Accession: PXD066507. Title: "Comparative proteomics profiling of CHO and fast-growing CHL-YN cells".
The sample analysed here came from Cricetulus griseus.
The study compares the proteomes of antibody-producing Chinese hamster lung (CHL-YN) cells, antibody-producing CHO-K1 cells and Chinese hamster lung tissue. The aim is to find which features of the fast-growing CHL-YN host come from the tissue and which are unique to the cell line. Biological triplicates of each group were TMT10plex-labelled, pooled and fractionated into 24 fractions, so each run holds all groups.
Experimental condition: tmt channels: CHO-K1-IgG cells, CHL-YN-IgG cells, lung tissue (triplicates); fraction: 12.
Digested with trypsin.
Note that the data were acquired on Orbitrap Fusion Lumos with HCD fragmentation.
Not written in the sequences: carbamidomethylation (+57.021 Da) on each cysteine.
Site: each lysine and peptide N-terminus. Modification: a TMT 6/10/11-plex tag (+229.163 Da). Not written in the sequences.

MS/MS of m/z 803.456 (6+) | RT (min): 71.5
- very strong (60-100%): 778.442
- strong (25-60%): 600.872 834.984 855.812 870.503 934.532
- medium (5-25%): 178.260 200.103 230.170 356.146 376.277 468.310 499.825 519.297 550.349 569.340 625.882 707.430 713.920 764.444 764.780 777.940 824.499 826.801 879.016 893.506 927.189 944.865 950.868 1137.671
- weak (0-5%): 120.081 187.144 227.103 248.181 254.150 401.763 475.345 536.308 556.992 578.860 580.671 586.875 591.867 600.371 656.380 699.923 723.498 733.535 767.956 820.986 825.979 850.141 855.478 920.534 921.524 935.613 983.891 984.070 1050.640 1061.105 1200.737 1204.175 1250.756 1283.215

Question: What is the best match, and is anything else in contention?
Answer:
1) QSKPVTTPEEIAQVATISANGDKDIGNIISDAMKK, probability 0.98

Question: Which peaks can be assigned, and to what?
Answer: 200.103 = AQ internal, 227.103 = PE internal, 230.170 = intact tag, 356.146 = PEE internal, 376.277 = y1, 401.763 = b3++, 468.310 = y4++, 499.825 = b5++, 550.349 = b6++, 569.340 = y6++, 591.867 = b7-H2O++, 600.872 = b7++, 625.882 = y7++, 707.430 = y13+++, 713.920 = b9++, 733.535 = y2, 764.780 = y15+++, 767.956 = y10++, 778.442 = b10++, 824.499 = y11++, 825.979 = b11-H2O++, 834.984 = b11++, 855.478 = y18+++, 870.503 = b12++, 934.532 = b13++, 935.613 = y4, 984.070 = b14++, 1050.640 = y5, 1061.105 = b16-H2O++, 1137.671 = y6, 1200.737 = b7, 1250.756 = y7